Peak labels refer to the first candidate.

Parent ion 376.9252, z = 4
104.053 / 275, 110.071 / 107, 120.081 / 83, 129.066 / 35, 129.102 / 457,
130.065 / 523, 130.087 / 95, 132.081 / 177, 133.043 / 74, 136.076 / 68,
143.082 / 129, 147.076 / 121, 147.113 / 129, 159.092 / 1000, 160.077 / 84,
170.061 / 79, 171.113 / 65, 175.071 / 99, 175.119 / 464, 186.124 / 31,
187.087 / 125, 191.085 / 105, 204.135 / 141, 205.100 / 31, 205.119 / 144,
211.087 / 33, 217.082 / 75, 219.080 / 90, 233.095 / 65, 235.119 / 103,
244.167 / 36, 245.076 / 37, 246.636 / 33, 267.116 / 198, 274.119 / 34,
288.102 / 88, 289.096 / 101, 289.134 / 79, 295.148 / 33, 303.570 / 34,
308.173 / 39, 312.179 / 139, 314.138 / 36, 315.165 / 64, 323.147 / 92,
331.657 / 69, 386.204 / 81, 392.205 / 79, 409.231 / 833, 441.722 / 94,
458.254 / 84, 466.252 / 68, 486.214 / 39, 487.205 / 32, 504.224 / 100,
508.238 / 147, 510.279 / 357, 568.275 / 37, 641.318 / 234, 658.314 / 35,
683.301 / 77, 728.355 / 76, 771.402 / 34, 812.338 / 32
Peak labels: Imm-W (159.092) | y3 (409.231) | y1 (175.119) | y4 (510.279) | Imm-M (104.053) | y5 (641.318) | y3++ (205.119) | y2 (312.179) | int(SS-CO) (147.076) | Imm-H (110.071) | int(SM-CO) (191.085) | int(PH) (235.119) | int(C(+57.02)Q) (289.096) | b4 (504.224) | int(SS) (175.071) | int(SM) (219.080) | b2 (289.134) | y3-NH3 (392.205) | y6 (728.355) | Imm-C(cam) (133.043) | int(MT) (233.095) | b4-H2O (486.214) | int(SW) (274.119) | y4-H2O++ (246.636) | int(MT-CO) (205.100)
Possible peptides:
- KC(+57.02)QSWSSMTPHR (confident, 99%)
Modified residues: carbamidomethylation on C2
Monoisotopic mass: 1503.6711 Da
Precursor error: +0.4 ppm
Share of listed intensity explained: 56%
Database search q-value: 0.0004
Neutral mass: 1503.672 Da
Residues the ladder does not order: K1-C2, Q3-S4, W5-S6

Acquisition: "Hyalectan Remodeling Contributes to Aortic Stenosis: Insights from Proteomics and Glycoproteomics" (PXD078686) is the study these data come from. Organism: Homo sapiens. Sample conditions: material: aortic valve leaflet; extract: 4 M guanidine hydrochloride extract (core matrisome), deglycosylated. Proteins were subjected to digestion with trypsin. Spectra were recorded on Q Exactive HF using HCD fragmentation.